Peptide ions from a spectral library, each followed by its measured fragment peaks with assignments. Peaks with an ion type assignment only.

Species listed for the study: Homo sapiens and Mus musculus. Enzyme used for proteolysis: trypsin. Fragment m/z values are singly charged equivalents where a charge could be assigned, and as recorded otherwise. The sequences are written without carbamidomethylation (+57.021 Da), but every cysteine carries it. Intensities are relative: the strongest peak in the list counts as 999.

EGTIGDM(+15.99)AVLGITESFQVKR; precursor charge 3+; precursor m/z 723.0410
101.07 87 (Q immonium)
102.06 71 (a1)
120.08 189 (F immonium)
175.12 124 (y1)
187.07 71 (b2)
270.11 136 (b3-H2O)
272.16 271 (int. GTI)
288.12 129 (b3)
391.13 59 (int. GDM(+15.99)A)
688.89 63 (y12^2+)
797.92 71 (y14^2+)
994.52 225 (y8)
1164.63 413 (y10)
1277.72 274 (y11)
1447.79 173 (y13)
1702.91 235 (y16-CH4SO)
1709.87 190 (y15)
1766.90 999 (y16)
1879.97 169 (y17)
Chance of being right: 99%